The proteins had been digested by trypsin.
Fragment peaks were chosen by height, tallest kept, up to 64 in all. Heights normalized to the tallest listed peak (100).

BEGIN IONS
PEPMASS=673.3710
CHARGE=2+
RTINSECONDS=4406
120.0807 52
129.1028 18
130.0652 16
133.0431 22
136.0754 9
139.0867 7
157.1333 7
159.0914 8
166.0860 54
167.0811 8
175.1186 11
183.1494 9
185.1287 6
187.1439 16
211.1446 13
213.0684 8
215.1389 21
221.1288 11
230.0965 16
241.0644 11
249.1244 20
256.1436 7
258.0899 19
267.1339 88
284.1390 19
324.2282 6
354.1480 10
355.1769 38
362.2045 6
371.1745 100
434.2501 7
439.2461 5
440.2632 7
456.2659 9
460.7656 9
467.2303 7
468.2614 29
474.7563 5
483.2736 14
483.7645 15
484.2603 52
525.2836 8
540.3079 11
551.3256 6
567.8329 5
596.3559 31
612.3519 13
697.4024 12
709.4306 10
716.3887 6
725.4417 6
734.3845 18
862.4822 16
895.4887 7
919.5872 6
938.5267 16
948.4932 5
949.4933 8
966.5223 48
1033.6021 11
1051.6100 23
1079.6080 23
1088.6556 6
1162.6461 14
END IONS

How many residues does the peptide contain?
A total of 11 residues.

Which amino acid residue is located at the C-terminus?
F, that is, phenylalanine.

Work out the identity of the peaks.
- y1, 166.09
- y2, 267.13
- y6, 734.38
- y7, 862.48
- y9, 1088.66
- b2, 258.09
- b3, 371.17
- b4, 484.26
- b5, 612.35
- b7, 895.49
- b8, 966.52
- b8^2, 483.76
- b9, 1079.61
- b9^2, 540.31
- y2-18, 249.12
- y3-18, 362.20
- b7-18^2, 439.25
- b8-17, 949.49
- b8-18^2, 474.76
- b10-18, 1162.65
- a1, 133.04
- a2, 230.10
- a4, 456.27
- a8, 938.53
- a9, 1051.61
- int AL-28, 157.13
- int PL-28, 183.15
- int AL, 185.13
- int LT-28, 187.14
- int PL, 211.14
- int LT, 215.14
- int PW-28, 256.14
- int PW, 284.14
- int PLL, 324.23
- int PWA, 355.18
- int PWAL, 468.26
- int KPWA, 483.27
- imm F, 120.08
- imm W, 159.09

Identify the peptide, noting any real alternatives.
C(cam)PLLKPWALTF, 0.99

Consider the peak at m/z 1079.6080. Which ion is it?
What appears at m/z 1079.6080 is b9, namely the first 9 residues (CPLLKPWAL), charge 1+.

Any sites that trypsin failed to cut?
Zero.

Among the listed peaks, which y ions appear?
y1, y2, y6, y7 and y9.